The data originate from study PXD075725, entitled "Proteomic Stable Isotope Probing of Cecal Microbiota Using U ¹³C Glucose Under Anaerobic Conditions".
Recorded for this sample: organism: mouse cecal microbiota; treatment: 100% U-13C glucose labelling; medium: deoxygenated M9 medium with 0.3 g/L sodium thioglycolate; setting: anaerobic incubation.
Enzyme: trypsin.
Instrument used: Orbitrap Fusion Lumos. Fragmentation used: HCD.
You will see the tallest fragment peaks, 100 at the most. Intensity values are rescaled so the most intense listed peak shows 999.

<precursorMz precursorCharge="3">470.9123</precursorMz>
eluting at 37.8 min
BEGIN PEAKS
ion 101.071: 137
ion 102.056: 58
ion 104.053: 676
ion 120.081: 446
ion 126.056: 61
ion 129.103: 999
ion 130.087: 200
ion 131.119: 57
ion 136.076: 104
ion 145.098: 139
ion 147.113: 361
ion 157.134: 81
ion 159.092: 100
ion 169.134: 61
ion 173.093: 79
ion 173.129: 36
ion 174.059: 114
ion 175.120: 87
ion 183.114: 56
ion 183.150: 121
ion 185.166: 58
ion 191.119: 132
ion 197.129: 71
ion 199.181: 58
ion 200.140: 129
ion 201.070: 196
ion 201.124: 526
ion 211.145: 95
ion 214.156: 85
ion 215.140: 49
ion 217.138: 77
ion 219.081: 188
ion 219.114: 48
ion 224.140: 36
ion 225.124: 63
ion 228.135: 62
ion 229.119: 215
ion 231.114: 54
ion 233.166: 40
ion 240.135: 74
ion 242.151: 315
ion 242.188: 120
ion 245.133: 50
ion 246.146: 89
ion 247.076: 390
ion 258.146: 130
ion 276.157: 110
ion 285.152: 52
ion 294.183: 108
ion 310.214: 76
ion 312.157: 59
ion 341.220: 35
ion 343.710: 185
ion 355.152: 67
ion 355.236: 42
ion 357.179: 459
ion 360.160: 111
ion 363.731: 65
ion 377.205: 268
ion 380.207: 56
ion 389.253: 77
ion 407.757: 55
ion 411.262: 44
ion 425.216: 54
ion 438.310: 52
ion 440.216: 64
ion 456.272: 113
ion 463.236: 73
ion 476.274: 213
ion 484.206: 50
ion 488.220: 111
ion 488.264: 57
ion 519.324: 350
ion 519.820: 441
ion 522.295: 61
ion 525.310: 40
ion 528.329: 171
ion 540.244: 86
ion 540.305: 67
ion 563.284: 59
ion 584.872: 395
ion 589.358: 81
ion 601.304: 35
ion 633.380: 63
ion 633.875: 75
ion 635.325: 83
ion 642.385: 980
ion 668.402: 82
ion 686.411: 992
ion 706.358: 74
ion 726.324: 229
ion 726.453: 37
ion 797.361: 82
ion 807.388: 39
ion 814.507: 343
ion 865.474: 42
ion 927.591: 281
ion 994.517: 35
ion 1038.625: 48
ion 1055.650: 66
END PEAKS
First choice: TALMEAC[Carbamidomethyl]IAFKR 0.90
Modified residues: carbamidomethylation on C7; Formula: C61H103N17O17S2; Cleavages seen: 5 of 11; Neutral mass: 1409.715 Da; Order taken from the database: T1-A2, A6-K11
Peaks accounted for:
175.120	y1
865.474	y7
994.517	y8
563.284	y9^2
173.093	b2
145.098	a2
102.056	imm E
104.053	imm M
120.081	imm F